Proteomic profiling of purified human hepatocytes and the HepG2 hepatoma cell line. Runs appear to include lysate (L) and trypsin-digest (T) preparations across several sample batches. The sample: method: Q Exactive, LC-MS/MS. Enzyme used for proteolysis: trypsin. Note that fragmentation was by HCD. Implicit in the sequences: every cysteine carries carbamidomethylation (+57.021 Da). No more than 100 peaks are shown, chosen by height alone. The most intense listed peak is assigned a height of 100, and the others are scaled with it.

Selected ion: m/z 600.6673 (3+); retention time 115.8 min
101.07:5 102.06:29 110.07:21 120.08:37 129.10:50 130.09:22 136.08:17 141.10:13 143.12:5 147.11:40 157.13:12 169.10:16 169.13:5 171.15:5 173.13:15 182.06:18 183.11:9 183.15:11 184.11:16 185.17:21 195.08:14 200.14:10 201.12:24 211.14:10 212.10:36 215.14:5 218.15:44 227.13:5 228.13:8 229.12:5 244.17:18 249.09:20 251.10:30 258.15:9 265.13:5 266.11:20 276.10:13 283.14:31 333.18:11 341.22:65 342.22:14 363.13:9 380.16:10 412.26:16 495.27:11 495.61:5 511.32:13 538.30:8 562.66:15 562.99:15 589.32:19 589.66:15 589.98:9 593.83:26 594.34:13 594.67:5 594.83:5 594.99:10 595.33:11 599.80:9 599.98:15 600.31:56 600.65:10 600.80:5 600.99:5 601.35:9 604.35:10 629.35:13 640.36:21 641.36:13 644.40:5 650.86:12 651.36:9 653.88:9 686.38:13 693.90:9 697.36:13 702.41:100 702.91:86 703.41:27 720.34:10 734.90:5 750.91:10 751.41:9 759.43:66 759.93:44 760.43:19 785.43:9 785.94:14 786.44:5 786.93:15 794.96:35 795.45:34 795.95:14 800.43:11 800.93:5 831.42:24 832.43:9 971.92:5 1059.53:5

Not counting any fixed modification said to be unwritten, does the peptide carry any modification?
No, none.

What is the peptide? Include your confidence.
NPANPVQRILGGHLDAK
Chance of being right: 99%

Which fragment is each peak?
101.07 immonium Q, 110.07 immonium H, 129.10 y1-H2O, 130.09 y1-NH3, 141.10 internal-PA-CO, 147.11 y1, 169.10 internal-PA, 184.11 a2, 195.08 b2-NH3, 200.14 y2-H2O, 201.12 y2-NH3, 212.10 b2, 218.15 y2, 229.12 internal-LD, 265.13 b3-H2O, 266.11 b3-NH3, 283.14 b3, 333.18 y3, 341.22 internal-ILGG, 342.22 internal-ILGG M+1, 380.16 b4-NH3, 562.66 y16 3+, 562.99 y16 3+ M+1, 594.99 precursor-NH3 3+, 595.33 precursor-NH3 3+ M+1, 604.35 y11 2+, 653.88 y12 2+, 693.90 y13-NH3 2+, 697.36 y7, 702.41 y13 2+, 702.91 y13 2+ M+1, 703.41 y13 2+ M+2, 750.91 y14-NH3 2+, 751.41 y14-NH3 2+ M+1, 759.43 y14 2+, 759.93 y14 2+ M+1, 760.43 y14 2+ M+2, 785.94 y15-H2O 2+, 786.44 y15-H2O 2+ M+1, 794.96 y15 2+, 795.45 y15 2+ M+1